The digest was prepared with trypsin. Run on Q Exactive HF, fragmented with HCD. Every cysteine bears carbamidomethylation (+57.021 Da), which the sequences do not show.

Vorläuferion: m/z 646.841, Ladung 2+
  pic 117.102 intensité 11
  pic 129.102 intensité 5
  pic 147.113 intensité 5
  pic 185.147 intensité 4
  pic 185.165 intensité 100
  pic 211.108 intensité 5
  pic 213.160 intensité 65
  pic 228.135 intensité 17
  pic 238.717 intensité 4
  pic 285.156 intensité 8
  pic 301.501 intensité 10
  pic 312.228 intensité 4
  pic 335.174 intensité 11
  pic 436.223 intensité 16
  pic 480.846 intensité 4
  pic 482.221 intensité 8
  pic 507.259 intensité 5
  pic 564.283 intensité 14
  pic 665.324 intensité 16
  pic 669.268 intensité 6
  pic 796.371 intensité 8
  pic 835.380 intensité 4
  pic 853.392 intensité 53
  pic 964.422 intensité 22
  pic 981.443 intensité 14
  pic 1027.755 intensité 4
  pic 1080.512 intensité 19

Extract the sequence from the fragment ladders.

The precursor is at m/z 646.841, its charge is 2+, and its neutral mass is 1291.667 Da.

y ladder, read from the C-terminal end, beginning with water plus a proton (19.018):
y1 147.113: +128.095 = K
y3 335.174: +188.061 = a gap (could be G + M, or S + T, in either order)
y4 436.223: +101.049 = T
y5 507.259: +71.036 = A
y6 564.283: +57.024 = G
y7 665.324: +101.041 = T
y8 796.371: +131.047 = M
y9 853.392: +57.021 = G
y10 981.443: +128.051 = Q
y11 1080.512: +99.069 = V
MH+ exceeds the last y ion by 212.16, corresponding to a gap (could be L/I + V, in either order)

b series, N-terminal end first, starting from the mass of a proton (1.007):
b2 213.160: +212.153 = a gap (could be L/I + V, in either order)
b3 312.228: +99.068 = V

So far the sequence reads (212.153 Da)VQGMTGAT(188.061 Da)K, with masses in place of the unread parts.

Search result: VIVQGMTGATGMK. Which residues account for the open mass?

212.153 = VI (calculated 212.152)
188.061 = GM (calculated 188.062)
Peptide mass: 1291.663 Da (calculated).

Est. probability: 0.99
What each peak is:
129.10	y1-H2O
147.11	y1
185.17	a2
213.16	b2
228.14	int VQ
285.16	int VQG
312.23	b3
335.17	y3
436.22	y4
482.22	y10-H2O++
507.26	y5
564.28	y6
665.32	y7
796.37	y8
835.38	y9-H2O
853.39	y9
964.42	y10-NH3
981.44	y10
1080.51	y11